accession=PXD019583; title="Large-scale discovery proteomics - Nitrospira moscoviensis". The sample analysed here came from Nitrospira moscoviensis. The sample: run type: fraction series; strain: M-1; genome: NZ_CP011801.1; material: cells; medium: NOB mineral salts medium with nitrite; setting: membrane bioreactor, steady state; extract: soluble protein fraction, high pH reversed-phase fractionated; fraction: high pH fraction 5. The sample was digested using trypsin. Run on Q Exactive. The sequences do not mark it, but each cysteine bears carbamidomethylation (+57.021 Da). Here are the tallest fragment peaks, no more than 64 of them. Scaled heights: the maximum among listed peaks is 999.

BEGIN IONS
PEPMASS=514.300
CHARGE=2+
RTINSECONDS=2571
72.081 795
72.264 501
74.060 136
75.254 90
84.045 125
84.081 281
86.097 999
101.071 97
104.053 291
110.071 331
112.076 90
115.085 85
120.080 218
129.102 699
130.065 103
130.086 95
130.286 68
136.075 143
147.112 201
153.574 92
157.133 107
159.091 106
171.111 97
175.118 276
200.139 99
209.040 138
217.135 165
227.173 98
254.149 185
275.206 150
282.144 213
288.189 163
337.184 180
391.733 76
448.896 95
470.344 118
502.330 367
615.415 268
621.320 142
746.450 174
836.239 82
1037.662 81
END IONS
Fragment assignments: y1 +K (147.112), y2 +K (275.206), y5 +GGI (502.330), y6 +L (615.415), y7 +M (746.450), b3 +[Gln->pyro-Glu]-QAV (282.144), y1-H2O (129.102), y1-NH3 (130.086), a1 (84.045), a3 (254.149), internal AV (171.111), imm V (72.081), imm K-NH3 (84.081), imm L/I (86.097), imm Q (101.071), imm M (104.053)
Peptide: [Gln->pyro-Glu]-QAVMLGGIKK (0.99)
Formula: C46H82N12O12S | Theoretical neutral mass: 1026.5896 Da | Bond coverage: 5 of 9 | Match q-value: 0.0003 | Observed mass: 1026.585 Da | Stretches of unproven order: Q1-V3, G6-I8